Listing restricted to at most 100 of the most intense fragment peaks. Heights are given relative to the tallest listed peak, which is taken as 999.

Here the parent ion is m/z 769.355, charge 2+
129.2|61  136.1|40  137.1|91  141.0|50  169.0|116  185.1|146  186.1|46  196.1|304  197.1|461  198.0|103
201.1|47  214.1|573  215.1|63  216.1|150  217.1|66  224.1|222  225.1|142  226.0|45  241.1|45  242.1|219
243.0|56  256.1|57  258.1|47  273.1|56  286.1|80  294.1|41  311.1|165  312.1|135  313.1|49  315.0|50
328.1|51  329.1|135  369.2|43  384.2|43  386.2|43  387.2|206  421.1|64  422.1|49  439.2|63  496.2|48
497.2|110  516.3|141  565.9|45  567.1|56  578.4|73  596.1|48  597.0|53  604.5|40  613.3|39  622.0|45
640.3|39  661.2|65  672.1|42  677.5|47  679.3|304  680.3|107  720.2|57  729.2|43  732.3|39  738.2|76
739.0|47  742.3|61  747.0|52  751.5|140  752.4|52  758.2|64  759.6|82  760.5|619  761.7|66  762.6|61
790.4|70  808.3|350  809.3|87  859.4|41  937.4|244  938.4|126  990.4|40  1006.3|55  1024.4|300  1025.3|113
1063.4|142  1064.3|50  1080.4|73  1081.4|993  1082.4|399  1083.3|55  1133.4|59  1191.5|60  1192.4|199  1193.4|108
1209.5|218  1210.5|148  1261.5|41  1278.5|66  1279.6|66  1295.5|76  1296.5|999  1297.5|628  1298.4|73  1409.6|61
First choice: QLSQGSEEYETTR[Label:13C(6)15N(4)]
ID confidence: 0.99
Not ruled out: none found
Mods: a heavy SILAC label on R13 | Elemental formula: C56[13C]6H98N14[15N]4O27 | Calculated monoisotopic mass: 1536.6931 Da | Intensity explained: 68% | Protein: RNA polymerase II elongation factor ELL (ELL, P55199) | Taxon: Homo sapiens
Peak assignments:
y1 185.1
y2 286.1
y3 387.2
y4 516.3
y5 679.3
y6 808.3
y7 937.4
y8 1024.4
y9 1081.4
y10 1209.5
y11 1296.5
y12 1409.6
b2 242.1
b3 329.1
b8 859.4
y3-H2O 369.2
y5-H2O 661.2
y6-H2O 790.4
y8-H2O 1006.3
y9-H2O 1063.4
y10-H2O 1191.5
y10-NH3 1192.4
y11-H2O 1278.5
y11-NH3 1279.6
b2-H2O 224.1
b3-H2O 311.1
b4-H2O 439.2
b5-H2O 496.2
b5-NH3 497.2
b10-H2O 1133.4
a2 214.1
precursor-H2O^2+ 760.5
immonium Y 136.1
y5 isotope 680.3
y6 isotope 809.3
y7 isotope 938.4
y8 isotope 1025.3
y9-H2O isotope 1064.3
y9 isotope 1082.4
y10-NH3 isotope 1193.4
y10 isotope 1210.5
y11 isotope 1297.5

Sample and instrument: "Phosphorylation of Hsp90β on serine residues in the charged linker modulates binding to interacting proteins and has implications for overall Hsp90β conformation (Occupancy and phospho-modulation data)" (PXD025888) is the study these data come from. The origin of the sample is Homo sapiens. Instrument | Orbitrap Fusion. MS2 resolution: low (0.5 m/z tolerance).